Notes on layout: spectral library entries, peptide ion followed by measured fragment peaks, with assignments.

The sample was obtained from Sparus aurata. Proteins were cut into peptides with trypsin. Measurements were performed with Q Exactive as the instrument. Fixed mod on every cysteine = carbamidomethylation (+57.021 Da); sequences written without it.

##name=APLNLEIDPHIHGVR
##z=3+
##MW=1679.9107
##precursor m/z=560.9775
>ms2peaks
120.080   7368
129.065   1058
129.102   1199
136.075   1086
141.101   2449 (a2)
166.060   1323
169.096   2852 (b2)
175.118   3120 (y1)
183.148   1962
197.127   2089
199.106   1261
200.138   1298
207.123   889
215.138   3679
227.101   1680
228.133   2047
235.117   4597
243.132   1742
249.122   1153
277.117   2949
296.122   987
325.185   1619 (internal PLN)
331.206   1382 (y3)
357.175   897 (internal NLE)
359.706   3093 (y6^2+)
372.189   1022
405.174   1694
407.204   891
408.233   10000 (y7^2+)
468.265   5054 (y4)
521.247   4600
581.348   4563 (y5)
620.314   5317
718.407   983 (y6)
719.379   1064
806.413   4399
815.458   3853 (y7)
866.457   889 (b8)
930.484   961 (y8)
1032.508   1129
Estimated confidence: almost certain, 99%

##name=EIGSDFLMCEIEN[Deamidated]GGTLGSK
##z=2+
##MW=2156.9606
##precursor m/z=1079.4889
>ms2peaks
197.129   2345
212.103   1516
215.139   3210 (a2)
225.124   1519 (b2-H2O)
234.146   1017 (y2)
260.088   1863 (internal GSD)
282.145   1754 (b3-H2O)
291.167   2961 (y3)
351.168   1124
379.160   1562
404.251   1161 (y4)
407.155   1541 (internal GSDF)
421.119   1188 (internal MCE)
466.193   2063
484.204   4951 (b5-H2O)
502.229   1088
510.202   1096
532.391   1150
603.277   989
619.342   10000 (y7)
631.272   3357 (b6-H2O)
642.346   6890
649.282   1259 (b6)
734.369   7407 (y8)
744.354   1920 (b7-H2O)
845.406   1362 (y9-H2O)
846.523   1172
863.409   4375 (y9)
931.089   1112
976.495   3523 (y10)
1037.016   1077
1087.525   1098 (y11-H2O)
1105.537   2400 (y11)
1248.547   1195 (y12-NH3)
1255.278   1000
1265.574   5342 (y12)
1302.641   1151
1396.609   5967 (y13)
1509.695   2910 (y14)
1515.874   2080
Estimated confidence: almost certain, 99%